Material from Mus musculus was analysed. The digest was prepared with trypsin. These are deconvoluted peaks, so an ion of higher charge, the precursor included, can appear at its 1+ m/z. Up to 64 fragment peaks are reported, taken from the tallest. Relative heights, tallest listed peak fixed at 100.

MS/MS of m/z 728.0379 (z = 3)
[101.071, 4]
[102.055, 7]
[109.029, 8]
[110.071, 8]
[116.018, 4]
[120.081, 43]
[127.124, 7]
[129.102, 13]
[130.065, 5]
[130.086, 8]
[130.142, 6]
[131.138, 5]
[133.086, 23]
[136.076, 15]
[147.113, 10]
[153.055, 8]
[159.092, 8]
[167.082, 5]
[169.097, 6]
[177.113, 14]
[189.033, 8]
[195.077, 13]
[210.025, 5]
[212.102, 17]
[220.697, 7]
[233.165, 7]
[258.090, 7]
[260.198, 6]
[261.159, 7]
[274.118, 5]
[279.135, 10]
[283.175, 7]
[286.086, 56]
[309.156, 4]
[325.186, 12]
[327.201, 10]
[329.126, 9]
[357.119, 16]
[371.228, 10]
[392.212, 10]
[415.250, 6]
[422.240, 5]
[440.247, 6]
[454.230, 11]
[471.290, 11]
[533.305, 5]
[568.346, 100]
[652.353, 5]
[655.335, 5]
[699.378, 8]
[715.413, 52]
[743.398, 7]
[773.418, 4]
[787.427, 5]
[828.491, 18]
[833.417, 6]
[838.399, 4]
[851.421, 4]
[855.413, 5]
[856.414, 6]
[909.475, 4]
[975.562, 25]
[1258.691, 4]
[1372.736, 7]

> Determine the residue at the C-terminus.
Residue: lysine (K).

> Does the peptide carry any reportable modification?
Yes (formylation on the N-terminus and carbamidomethylation on C1).

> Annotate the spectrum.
{"immonium E": 102.055, "immonium F": 120.081, "y1-H2O": 129.102, "y1-NH3": 130.086, "y1": 147.113, "internal PA": 169.097, "b1": 189.033, "internal PN": 212.102, "internal FI-CO": 233.165, "a2": 258.090, "y2": 260.198, "internal FI": 261.159, "b2": 286.086, "internal PPN": 309.156, "internal PNL": 325.186, "a3": 329.126, "b3": 357.119, "internal PPNI": 422.240, "internal PNLE": 454.230, "y4": 471.290, "y5": 568.346, "y6": 715.413, "y7": 828.491, "y8": 975.562, "y13": 1372.736}

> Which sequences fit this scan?
(fo)-C(cam)PAPNLEGGPSVFIFPPNIK, probability 0.85

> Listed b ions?
b1, b2 and b3.

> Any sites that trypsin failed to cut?
It has none.